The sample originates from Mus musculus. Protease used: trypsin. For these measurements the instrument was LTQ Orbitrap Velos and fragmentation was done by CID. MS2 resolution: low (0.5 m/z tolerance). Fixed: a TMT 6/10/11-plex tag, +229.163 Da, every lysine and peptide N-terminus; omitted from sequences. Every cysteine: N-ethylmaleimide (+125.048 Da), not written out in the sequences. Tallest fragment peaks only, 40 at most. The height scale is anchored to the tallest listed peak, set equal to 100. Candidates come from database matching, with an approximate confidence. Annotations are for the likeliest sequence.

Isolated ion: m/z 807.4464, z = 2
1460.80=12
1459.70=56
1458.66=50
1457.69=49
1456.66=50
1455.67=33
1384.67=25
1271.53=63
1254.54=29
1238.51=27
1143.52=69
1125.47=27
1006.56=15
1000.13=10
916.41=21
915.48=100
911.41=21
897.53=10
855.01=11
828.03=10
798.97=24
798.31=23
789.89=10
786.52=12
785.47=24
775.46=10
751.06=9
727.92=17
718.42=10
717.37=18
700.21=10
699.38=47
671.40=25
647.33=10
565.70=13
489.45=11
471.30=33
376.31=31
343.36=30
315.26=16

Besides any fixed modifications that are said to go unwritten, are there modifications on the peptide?
Modifications to report: none.

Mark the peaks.
m/z 315.26: a1
m/z 343.36: b1
m/z 376.31: y1
m/z 471.30: b2
m/z 489.45: y2
m/z 671.40: a3
m/z 699.38: b3
m/z 700.21: b3 13C
m/z 717.37: y3
m/z 718.42: y3 13C
m/z 798.31: precursor-18(2+)
m/z 897.53: b5
m/z 915.48: y5
m/z 916.41: y5 13C
m/z 1125.47: b6
m/z 1143.52: y6
m/z 1238.51: b7
m/z 1254.54: y7-17
m/z 1271.53: y7

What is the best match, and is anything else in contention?
#1 LQCPTCIK	99%

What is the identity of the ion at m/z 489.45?
The signal at m/z 489.45 corresponds to y2, namely the last 2 residues (IK), charge 1+.